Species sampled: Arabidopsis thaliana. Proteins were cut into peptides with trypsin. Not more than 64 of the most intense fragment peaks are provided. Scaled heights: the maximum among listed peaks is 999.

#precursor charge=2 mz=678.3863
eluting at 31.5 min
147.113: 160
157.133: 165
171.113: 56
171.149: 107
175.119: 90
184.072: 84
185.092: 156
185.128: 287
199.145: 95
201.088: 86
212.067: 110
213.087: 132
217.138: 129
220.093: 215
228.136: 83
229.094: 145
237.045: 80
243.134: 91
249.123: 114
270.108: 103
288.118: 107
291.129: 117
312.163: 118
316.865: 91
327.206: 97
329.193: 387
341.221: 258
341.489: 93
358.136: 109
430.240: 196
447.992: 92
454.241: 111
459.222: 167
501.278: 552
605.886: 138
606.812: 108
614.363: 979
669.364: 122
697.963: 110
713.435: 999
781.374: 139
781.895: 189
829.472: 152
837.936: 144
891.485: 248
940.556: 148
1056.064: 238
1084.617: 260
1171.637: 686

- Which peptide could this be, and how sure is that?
  IASGSNLVIATPGR
Posterior probability: 0.99
Also possible: none close

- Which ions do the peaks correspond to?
  * 713.435 = y7+
* 614.363 = y6+
* 1171.637 = y12+
* 501.278 = y5+
* 329.193 = y3+
* 185.128 = b2+
* 1084.617 = y11+
* 430.240 = y4+
* 157.133 = a2+
* 940.556 = y9+
* 312.163 = y3-NH3+
* 175.119 = y1+
* 228.136 = int. NL

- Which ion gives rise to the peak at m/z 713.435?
  Identity of m/z 713.435: y7+ - the last 7 residues (VIATPGR), charge 1+.